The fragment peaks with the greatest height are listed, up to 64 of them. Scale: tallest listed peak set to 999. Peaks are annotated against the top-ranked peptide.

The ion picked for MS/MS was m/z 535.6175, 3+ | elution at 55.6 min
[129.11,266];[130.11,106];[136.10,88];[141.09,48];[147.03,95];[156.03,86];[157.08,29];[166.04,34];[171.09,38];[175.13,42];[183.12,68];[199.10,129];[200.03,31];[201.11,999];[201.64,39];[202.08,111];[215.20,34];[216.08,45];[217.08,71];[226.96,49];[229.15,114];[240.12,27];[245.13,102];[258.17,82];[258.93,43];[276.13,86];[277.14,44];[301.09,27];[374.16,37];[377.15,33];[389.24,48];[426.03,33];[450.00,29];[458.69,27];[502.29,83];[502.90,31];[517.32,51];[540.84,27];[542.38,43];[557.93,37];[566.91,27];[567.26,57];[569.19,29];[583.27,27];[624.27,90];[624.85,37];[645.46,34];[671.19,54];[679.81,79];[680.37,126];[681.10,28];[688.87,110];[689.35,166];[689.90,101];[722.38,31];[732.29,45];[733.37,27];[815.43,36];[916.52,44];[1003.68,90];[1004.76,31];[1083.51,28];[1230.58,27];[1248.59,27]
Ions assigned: y1-H2O 129.11, y1 147.03, a2 201.11, b2 229.15, y2-H2O 258.17, y2 276.13, y3 389.24, y8++ 458.69, y9++ 502.29, y4 517.32, y10++ 566.91, y11++ 624.27, y5 645.46, b6-H2O 671.19, y12++ 688.87, b6 689.35, y7 815.43, y8 916.52, y9 1003.68, y9 13C 1004.76
Ranked matches:
1) DIEDESTGLKKIEK - secure
Molecular formula: C68H117N17O27
Calculated mass: 1603.8305 Da
Error: +0.1 ppm
Share of listed intensity explained: 53%
Cleavages seen: 11 of 13
Protein's organism: Mus musculus
Precursor neutral mass: 1603.831 Da
Order not fixed by the main ion series: D1-I2, G8-L9

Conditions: Species sampled: Mus musculus. Proteins were proteolysed with trypsin. The fragment scans are low resolution (about ±0.5 m/z).